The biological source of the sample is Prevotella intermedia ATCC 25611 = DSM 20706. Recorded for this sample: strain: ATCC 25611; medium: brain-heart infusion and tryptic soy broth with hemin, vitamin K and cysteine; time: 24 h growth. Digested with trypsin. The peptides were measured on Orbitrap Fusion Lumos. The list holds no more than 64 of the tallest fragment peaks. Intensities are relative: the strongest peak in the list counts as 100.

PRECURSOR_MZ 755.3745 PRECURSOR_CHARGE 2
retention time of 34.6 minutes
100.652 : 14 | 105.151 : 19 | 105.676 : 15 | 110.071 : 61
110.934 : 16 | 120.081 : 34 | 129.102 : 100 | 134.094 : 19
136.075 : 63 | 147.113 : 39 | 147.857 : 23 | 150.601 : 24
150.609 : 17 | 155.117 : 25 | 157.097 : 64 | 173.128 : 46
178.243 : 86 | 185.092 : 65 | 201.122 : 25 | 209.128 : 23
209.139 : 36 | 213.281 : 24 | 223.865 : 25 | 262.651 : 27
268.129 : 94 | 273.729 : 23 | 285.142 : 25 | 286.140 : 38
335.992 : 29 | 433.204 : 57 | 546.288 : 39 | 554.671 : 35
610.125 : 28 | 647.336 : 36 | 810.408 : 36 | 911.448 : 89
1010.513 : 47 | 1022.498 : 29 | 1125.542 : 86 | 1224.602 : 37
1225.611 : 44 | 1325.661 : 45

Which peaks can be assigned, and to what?
y1 (147.113), y4 (433.204), y5 (546.288), y6 (647.336), y8 (911.448), y9 (1010.513), y10 (1125.542), y11 (1224.602), y12 (1325.661), b2 (185.092), b3 (286.140), y1-H2O (129.102), b3-H2O (268.129), a2 (157.097), internal-TV-CO (173.128), internal-TV (201.122), Imm-Y (136.075), y11 13C (1225.611)

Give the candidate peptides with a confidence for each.
SPTVDVTYTINGDK
Match probability: 99%

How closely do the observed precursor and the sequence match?
The calculated m/z equals 755.3752; accordingly, the error equals -0.9 ppm.